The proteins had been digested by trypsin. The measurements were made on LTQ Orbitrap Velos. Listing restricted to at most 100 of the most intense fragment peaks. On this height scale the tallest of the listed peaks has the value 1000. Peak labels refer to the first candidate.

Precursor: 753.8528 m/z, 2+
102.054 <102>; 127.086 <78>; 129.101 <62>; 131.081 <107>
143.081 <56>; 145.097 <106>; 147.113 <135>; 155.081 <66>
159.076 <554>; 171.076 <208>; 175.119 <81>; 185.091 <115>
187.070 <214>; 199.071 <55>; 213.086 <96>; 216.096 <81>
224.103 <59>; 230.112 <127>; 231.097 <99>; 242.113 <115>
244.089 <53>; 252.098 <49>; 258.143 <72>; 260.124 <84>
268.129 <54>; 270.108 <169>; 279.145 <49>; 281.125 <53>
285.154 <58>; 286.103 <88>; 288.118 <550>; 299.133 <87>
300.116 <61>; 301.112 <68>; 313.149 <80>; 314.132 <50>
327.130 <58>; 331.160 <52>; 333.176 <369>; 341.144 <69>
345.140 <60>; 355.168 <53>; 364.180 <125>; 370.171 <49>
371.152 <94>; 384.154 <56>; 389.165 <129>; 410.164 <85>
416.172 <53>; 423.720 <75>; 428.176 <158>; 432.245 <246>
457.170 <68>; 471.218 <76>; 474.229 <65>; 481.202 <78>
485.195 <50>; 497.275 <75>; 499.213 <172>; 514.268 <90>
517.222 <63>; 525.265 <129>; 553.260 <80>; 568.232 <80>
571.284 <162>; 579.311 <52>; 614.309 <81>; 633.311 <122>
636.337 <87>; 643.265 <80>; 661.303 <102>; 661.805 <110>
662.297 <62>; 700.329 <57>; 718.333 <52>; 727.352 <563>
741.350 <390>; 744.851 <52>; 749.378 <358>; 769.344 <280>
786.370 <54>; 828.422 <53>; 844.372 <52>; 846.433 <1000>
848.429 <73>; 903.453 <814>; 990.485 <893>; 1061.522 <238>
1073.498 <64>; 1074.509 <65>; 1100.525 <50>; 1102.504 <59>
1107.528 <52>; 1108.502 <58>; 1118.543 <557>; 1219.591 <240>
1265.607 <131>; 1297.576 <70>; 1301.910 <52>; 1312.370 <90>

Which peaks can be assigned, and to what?
147.11: y1 +K
333.18: y3 +GE
432.25: y4 +V
579.31: y5 +F
636.34: y6 +G
749.38: y7 +P[+15.9949]
846.43: y8 +P
423.72: y8++
903.45: y9 +G
990.49: y10 +S
1061.52: y11 +A
1118.54: y12 +G
1219.59: y13 +T
159.08: b2 +TG
288.12: b3 +E
389.17: b4 +T
517.22: b6 +GA
129.10: y1-H2O
258.14: y2-H2O
828.42: y8-H2O
1100.53: y12-H2O
270.11: b3-H2O
371.15: b4-H2O
428.18: b5-H2O
499.21: b6-H2O
643.27: b8-H2O
131.08: a2
260.12: a3
744.85: prec-H2O++
127.09: GP-CO internal
143.08: P[+15.9949]G-CO internal
155.08: GP internal
171.08: P[+15.9949]G internal
187.07: GE internal
213.09: ET-H2O internal
216.10: GAS internal
224.10: SGP-H2O internal
230.11: TGA internal
231.10: ET internal
242.11: SGP internal
268.13: GPP[+15.9949] internal
313.15: ASGP internal
345.14: GETG internal
474.23: P[+15.9949]GFVG internal
514.27: PP[+15.9949]GFV internal
571.28: PP[+15.9949]GFVG internal
102.05: immonium E

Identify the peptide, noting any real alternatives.
TGETGASGPP[+15.9949]GFVGEK
Confidence: fairly high, 90%